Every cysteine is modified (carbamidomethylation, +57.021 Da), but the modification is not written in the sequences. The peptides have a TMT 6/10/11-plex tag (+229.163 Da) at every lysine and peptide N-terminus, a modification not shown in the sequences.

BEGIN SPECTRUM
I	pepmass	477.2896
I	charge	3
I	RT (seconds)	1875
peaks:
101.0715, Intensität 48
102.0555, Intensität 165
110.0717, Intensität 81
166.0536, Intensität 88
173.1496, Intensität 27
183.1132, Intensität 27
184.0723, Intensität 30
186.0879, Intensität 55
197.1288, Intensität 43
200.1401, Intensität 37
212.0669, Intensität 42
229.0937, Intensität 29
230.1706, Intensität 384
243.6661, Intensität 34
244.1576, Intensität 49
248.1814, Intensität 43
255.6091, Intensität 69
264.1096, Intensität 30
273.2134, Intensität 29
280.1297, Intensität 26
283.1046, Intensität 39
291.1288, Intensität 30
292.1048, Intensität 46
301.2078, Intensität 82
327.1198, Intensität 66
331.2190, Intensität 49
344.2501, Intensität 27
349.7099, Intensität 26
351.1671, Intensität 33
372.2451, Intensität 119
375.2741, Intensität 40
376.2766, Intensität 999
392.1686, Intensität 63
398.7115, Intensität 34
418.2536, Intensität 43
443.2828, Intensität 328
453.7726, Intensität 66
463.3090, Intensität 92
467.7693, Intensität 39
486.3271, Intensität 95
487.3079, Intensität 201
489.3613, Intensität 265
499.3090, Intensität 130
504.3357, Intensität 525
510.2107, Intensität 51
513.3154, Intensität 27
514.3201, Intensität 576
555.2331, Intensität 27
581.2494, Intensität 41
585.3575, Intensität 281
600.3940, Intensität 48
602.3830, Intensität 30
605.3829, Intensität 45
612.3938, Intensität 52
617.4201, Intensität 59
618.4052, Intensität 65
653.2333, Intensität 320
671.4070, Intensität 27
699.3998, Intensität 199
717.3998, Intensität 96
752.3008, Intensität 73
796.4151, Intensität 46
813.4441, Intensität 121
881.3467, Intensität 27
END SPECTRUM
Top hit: AAAAANNLQK (confident)
Formula: C56[13C]8H110N16[15N]2O18
Precursor error: +1.1 ppm
Backbone bonds with an ion: 9 of 9
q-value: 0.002
Measured neutral mass: 1428.847 Da
Peaks accounted for: 101.07 is imm. Q | 186.09 is internal AN | 229.09 is internal NN | 230.17 is cleaved tag | 244.16 is y2-NH3^2 | 273.21 is a1 | 301.21 is b1 | 344.25 is a2 | 372.25 is b2 | 376.28 is y1 | 443.28 is b3 | 486.33 is y2-H2O | 487.31 is y2-NH3 | 504.34 is y2 | 514.32 is b4 | 585.36 is b5 | 600.39 is y3-NH3 | 617.42 is y3 | 671.41 is a6 | 699.40 is b6 | 796.42 is b7-NH3 | 813.44 is b7

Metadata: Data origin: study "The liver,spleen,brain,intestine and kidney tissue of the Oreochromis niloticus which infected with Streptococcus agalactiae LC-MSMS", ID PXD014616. organism=Oreochromis niloticus niloticus. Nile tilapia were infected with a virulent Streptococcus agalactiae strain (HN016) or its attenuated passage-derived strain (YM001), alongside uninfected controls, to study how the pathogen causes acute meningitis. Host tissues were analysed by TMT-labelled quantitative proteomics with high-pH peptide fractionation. Sample details: fraction: 5. The proteins were cleaved with trypsin. Spectra were recorded on Q Exactive using HCD fragmentation.